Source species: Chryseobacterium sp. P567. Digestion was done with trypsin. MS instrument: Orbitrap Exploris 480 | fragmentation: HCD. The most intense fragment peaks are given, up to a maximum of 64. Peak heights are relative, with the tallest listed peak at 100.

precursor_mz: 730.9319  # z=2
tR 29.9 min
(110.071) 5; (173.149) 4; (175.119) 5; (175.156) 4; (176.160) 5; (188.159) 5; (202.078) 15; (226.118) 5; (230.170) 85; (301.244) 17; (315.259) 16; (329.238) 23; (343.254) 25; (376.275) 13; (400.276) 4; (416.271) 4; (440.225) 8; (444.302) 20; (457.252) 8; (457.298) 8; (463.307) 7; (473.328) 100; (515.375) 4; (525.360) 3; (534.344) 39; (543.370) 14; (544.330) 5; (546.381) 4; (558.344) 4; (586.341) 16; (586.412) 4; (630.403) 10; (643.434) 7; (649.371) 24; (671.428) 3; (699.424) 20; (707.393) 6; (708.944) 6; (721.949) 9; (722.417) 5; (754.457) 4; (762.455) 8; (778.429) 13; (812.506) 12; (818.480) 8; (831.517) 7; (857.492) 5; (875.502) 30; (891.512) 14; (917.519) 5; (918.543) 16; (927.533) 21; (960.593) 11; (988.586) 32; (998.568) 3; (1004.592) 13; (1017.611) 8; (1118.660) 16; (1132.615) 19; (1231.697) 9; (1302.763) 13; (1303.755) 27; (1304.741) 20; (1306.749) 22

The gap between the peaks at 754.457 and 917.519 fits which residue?
A residue mass of 163.063, that of tyrosine (Y), matches the observed gap of 163.062.

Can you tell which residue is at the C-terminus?
Arginine, R.

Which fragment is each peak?
175.119 is y1, 457.252 is y4, 754.457 is y7, 917.519 is y8, 1132.615 is y10, 329.238 is b1, 416.271 is b2, 544.330 is b3, 707.393 is b4, 778.429 is b5, 891.512 is b6, 1004.592 is b7, 440.225 is y4-NH3, 301.244 is a1, 722.417 is p-NH3^2, 230.170 is intact tag

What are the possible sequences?
(tmt)-VSQYALLPQGR [high, 90%]

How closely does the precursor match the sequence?
Calculated m/z 730.9248 implies an error of +9.7 ppm.

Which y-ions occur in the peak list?
y1, y4, y7, y8 and y10.

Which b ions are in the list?
b1, b2, b3, b4, b5, b6 and b7.

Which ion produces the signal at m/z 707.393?
Assignment for m/z 707.393: b4, i.e. the first 4 residues (VSQY), charge 1+.